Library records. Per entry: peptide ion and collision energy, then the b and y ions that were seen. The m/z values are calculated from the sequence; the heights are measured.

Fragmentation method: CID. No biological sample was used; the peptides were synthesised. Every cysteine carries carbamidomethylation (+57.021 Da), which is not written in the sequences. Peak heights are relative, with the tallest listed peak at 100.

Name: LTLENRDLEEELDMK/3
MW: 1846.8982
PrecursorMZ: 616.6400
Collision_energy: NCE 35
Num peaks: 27
215.139 6 b(2)
278.153 9 y(2)
393.180 2 y(3)
421.722 2 b(7)++
447.200 1 y(7)++
457.266 3 b(4)
478.264 4 b(8)++
503.742 4 y(8)++
506.264 3 y(4)
542.785 5 b(9)++
561.255 2 y(9)++
571.309 3 b(5)
635.307 4 y(5)
671.828 8 b(11)++
696.327 11 y(11)++
728.370 3 b(12)++
760.849 22 y(12)++
764.349 8 y(6)
785.883 17 b(13)++
817.391 100 y(13)++
842.437 3 b(7)
851.404 3 b(14)++
867.914 21 y(14)++
893.392 6 y(7)
955.521 2 b(8)
1006.476 2 y(8)
1084.563 2 b(9)

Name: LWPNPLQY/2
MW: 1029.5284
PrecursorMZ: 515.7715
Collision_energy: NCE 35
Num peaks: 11
182.081 47 y(1)
300.171 41 b(2)
310.140 39 y(2)
397.223 4 b(3)
423.224 6 y(3)
520.277 4 y(4)
608.319 10 b(5)
634.320 3 y(5)
721.403 53 b(6)
731.372 37 y(6)
849.462 100 b(7)

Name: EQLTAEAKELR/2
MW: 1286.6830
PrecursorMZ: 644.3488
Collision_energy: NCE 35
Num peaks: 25
258.108 27 b(2)
288.203 69 y(2)
308.692 2 y(5)++
371.193 10 b(3)
373.214 4 y(6)++
408.732 8 y(7)++
417.246 27 y(3)
436.230 27 b(8)++
459.256 25 y(8)++
472.240 4 b(4)
515.798 85 y(9)++
543.277 6 b(5)
545.341 29 y(4)
557.293 6 b(10)++
579.828 19 y(10)++
616.378 67 y(5)
672.320 6 b(6)
743.357 8 b(7)
745.420 56 y(6)
816.457 79 y(7)
871.452 6 b(8)
917.505 100 y(8)
1000.495 44 b(9)
1030.589 52 y(9)
1113.579 15 b(10)

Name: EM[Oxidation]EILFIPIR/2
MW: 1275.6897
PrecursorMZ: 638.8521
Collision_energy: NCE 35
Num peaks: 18
277.085 2 b(2)
288.203 2 y(2)
379.750 1 y(6)++
385.256 100 y(3)
406.128 3 b(3)
498.340 47 y(4)
500.813 35 y(8)++
519.212 8 b(4)
574.331 5 y(9)++
632.296 4 b(5)
645.408 42 y(5)
758.492 43 y(6)
779.364 7 b(6)
871.576 5 y(7)
892.448 21 b(7)
989.501 1 b(8)
1000.619 7 y(8)
1102.585 3 b(9)

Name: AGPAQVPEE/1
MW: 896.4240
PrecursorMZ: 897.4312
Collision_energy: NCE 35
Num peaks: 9
297.156 6 b(4)
374.156 4 y(3)
425.214 3 b(5)
473.224 7 y(4)
524.283 100 b(6)
601.283 2 y(5)
621.336 2 b(7)
750.378 10 b(8)
769.373 10 y(7)

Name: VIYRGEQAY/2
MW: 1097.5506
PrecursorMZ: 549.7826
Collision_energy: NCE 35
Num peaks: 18
182.081 28 y(1)
213.160 14 b(2)
253.118 26 y(2)
376.223 2 b(3)
381.177 8 y(3)
423.727 11 b(7)++
443.706 3 y(7)++
459.246 96 b(8)++
500.248 3 y(8)++
532.324 15 b(4)
567.241 4 y(5)
589.346 2 b(5)
718.388 20 b(6)
723.342 5 y(6)
846.447 58 b(7)
886.405 75 y(7)
917.484 100 b(8)
999.489 1 y(8)

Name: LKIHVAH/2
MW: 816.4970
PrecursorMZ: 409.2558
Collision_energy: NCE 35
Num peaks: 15
156.077 23 y(1)
227.114 11 y(2)
242.186 30 b(2)
288.666 3 y(5)++
296.202 1 b(5)++
326.182 18 y(3)
331.721 5 b(6)++
352.714 28 y(6)++
355.270 18 b(3)
463.241 35 y(4)
492.329 13 b(4)
576.325 100 y(5)
591.398 10 b(5)
662.435 22 b(6)
704.420 2 y(6)

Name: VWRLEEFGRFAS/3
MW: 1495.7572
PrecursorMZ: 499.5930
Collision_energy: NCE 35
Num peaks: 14
286.155 1 b(2)
342.695 5 b(5)++
407.198 4 y(7)++
442.256 3 b(3)
471.719 21 y(8)++
480.751 100 b(7)++
537.278 8 y(5)
587.312 2 b(9)++
606.312 7 y(10)++
660.846 3 b(10)++
684.346 7 y(6)
696.365 13 b(11)++
699.352 18 y(11)++
813.389 4 y(7)

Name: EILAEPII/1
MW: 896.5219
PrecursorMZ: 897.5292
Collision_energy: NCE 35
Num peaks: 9
342.239 49 y(3)
356.218 5 b(3)
427.255 6 b(4)
471.281 15 y(4)
542.318 7 y(5)
556.298 100 b(5)
653.350 9 b(6)
655.403 9 y(6)
766.435 52 b(7)

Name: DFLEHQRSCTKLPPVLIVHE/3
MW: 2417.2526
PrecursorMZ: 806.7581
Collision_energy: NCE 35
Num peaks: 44
249.140 1 y(4)++
263.103 2 b(2)
285.119 11 y(2)
376.187 1 b(3)
384.188 4 y(3)
452.269 15 y(8)++
463.728 1 b(7)++
497.272 4 y(4)
505.229 2 b(4)
507.244 1 b(8)++
508.811 1 y(9)++
572.858 2 y(10)++
587.259 3 b(9)++
610.356 5 y(5)
623.382 2 y(11)++
637.783 5 b(10)++
642.288 7 b(5)
701.830 37 b(11)++
703.397 6 y(12)++
709.424 5 y(6)
746.913 5 y(13)++
758.372 78 b(12)++
770.347 9 b(6)
824.964 3 y(14)++
855.425 3 b(14)++
888.993 4 y(15)++
903.530 73 y(8)
904.959 31 b(15)++
926.448 4 b(7)
957.523 10 y(16)++
961.501 16 b(16)++
1013.480 5 b(8)
1016.614 13 y(9)
1018.043 23 b(17)++
1022.044 6 y(17)++
1067.578 100 b(18)++
1078.586 4 y(18)++
1136.107 4 b(19)++
1144.709 1 y(10)
1173.511 1 b(9)
1245.757 1 y(11)
1274.558 2 b(10)
1402.653 1 b(11)
1515.737 8 b(12)